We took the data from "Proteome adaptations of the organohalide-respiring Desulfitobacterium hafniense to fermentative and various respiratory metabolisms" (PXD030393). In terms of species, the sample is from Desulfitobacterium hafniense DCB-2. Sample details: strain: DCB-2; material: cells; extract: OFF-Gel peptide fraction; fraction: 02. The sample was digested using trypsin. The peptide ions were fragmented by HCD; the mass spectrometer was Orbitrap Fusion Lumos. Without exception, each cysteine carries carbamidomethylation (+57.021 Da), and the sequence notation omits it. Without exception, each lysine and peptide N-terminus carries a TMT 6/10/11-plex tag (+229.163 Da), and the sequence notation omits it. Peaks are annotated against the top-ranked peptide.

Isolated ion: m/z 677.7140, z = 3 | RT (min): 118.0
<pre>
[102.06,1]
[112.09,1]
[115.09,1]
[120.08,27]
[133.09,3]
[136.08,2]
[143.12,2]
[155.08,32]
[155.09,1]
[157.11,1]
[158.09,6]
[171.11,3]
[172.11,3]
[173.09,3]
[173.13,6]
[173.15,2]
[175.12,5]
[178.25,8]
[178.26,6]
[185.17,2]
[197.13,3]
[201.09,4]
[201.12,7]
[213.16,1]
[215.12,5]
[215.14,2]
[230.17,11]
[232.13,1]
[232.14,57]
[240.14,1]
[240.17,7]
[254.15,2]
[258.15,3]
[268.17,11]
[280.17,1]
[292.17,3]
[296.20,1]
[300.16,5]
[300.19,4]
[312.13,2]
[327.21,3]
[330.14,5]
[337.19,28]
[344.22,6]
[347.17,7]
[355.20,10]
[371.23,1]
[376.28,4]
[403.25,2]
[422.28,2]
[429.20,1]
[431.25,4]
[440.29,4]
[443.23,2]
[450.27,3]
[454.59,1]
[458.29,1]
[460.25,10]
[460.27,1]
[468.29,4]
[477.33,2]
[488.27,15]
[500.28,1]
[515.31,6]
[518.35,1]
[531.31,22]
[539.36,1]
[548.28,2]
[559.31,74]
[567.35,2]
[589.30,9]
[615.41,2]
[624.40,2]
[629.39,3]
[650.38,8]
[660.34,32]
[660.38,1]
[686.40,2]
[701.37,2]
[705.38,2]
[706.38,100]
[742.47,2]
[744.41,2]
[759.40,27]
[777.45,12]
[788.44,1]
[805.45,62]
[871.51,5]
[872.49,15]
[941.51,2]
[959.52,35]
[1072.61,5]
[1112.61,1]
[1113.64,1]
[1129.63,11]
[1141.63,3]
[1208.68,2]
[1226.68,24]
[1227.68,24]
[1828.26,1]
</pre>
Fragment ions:
mz,ion
706.38,b5
559.31,b4
805.45,b6
232.14,y2
959.52,b8
155.08,PG internal
660.34,y6
120.08,F immonium
759.40,y7
1227.68,y12 13C
1226.68,y12
531.31,a4
488.27,b3
872.49,y8
777.45,a6
1129.63,y11
230.17,intact tag
268.17,PGL internal
460.25,y4
355.20,PGLS internal
589.30,y5
201.12,LS internal
347.17,y3
344.22,b1
173.13,LS-CO internal
158.09,y1-NH3
175.12,y1
215.12,y2-NH3
330.14,y3-NH3
300.16,VAE internal
1072.61,b9
431.25,b2
468.29,PGLSL internal
201.09,AE internal
300.19,SLV internal
1141.63,b10-H2O
173.09,AE-CO internal
171.11,GL internal
258.15,GLS internal
197.13,VP internal
185.17,LV-CO internal
443.23,y4-NH3
1208.68,y12-H2O
941.51,b8-H2O
143.12,GL-CO internal
567.35,PGLSLV internal
254.15,VPG internal
403.25,a2
240.14,GLS-H2O internal
112.09,R-NH3 immonium
371.23,GLSL internal
102.06,E immonium
460.27,a3
213.16,LV internal
157.11,y1-H2O
429.20,AEID internal
Suggested sequence: NSGAFVPGLSLVAEIDGR
Estimated confidence: 99%
Other candidates: none found
Chemical formula: C87[13C]4H148N23[15N]O28; Precursor mass error: +9.9 ppm; Intensity explained: 84%; Backbone bonds with an ion: 17 of 17; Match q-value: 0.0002; Species: Desulfitobacterium hafniense; Measured neutral mass: 2030.120 Da